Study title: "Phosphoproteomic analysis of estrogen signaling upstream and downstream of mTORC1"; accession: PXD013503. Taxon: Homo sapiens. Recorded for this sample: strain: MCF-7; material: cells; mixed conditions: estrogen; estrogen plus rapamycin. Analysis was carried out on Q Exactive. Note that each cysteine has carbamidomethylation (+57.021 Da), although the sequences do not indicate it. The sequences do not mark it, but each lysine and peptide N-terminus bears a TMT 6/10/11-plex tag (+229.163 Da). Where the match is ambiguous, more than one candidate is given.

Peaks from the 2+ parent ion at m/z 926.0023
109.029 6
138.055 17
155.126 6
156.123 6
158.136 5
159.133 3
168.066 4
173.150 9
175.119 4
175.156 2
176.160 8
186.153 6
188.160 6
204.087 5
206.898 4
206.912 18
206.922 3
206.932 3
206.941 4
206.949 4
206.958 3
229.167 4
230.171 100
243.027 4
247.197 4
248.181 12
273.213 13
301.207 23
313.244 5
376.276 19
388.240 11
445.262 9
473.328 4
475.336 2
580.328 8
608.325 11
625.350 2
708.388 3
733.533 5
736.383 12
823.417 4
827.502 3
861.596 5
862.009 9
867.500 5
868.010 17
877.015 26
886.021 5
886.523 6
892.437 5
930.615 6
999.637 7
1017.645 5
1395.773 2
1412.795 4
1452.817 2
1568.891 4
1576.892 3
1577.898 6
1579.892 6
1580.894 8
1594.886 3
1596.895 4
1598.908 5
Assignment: ASGYQSS(ph)QKK, probability 98%
Mods: phosphorylation on S7
Molecular formula: C69[13C]12H135N17[15N]3O26P
Calculated mass: 1849.9908 Da
Precursor mass error: -0.4 ppm
Explained intensity: 51%
Protein: Hepatoma-derived growth factor (HDGF, P51858)
Location: 97-106
Species: Homo sapiens
Observed mass: 1849.990 Da
Residues whose order the peaks leave open: none
Fragment ions:
* 230.171 = tag ion
* 273.213 = a1
* 301.207 = b1
* 376.276 = y1
* 388.240 = b2
* 445.262 = b3
* 580.328 = a4
* 608.325 = b4
* 708.388 = a5
* 733.533 = y2
* 736.383 = b5
* 823.417 = b6
* 861.596 = y3
* 877.015 = p-H3PO4^2
* 892.437 = b7-H3PO4
* 930.615 = y4-H3PO4
* 1017.645 = y5-H3PO4
* 1452.817 = y9-H3PO4